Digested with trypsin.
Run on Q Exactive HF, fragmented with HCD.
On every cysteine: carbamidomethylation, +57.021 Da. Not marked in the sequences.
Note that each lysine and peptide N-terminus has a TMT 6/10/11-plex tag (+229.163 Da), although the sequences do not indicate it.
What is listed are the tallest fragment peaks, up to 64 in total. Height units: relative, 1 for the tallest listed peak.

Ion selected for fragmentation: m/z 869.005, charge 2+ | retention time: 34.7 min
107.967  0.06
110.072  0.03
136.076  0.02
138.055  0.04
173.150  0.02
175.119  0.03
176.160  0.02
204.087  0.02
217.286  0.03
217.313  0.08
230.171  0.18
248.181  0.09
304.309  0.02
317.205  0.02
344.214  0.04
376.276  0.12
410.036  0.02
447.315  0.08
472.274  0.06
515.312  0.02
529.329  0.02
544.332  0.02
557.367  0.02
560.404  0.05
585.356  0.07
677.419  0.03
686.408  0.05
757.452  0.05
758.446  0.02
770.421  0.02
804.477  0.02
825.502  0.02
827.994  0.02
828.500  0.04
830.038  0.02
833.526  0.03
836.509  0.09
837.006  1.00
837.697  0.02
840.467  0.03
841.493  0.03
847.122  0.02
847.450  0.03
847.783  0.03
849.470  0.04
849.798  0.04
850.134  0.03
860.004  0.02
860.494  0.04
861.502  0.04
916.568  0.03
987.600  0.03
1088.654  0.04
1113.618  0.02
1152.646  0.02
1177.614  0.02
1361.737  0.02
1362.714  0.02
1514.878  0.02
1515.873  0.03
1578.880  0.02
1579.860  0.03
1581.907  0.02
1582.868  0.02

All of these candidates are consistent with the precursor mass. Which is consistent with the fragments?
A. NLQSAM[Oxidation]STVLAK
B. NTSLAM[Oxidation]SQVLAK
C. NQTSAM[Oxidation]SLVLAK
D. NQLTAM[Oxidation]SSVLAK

Best fit: D
Matched fragment ions of the b and y series: 8 for A, 6 for B, 7 for C and 12 for D.

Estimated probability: 0.99
Labelled peaks: 230.171 is cleaved tag | 344.214 is b1 | 376.276 is y1 | 447.315 is y2 | 472.274 is b2 | 557.367 is a3 | 560.404 is y3 | 585.356 is b3 | 686.408 is b4 | 757.452 is b5 | 833.526 is y6 | 837.006 is p-CH4SO²⁺ | 860.004 is p-H2O²⁺ | 860.494 is p-NH3²⁺ | 916.568 is y7-CH4SO | 1088.654 is y9-CH4SO | 1113.618 is b9-CH4SO | 1152.646 is y9 | 1177.614 is b9 | 1361.737 is b11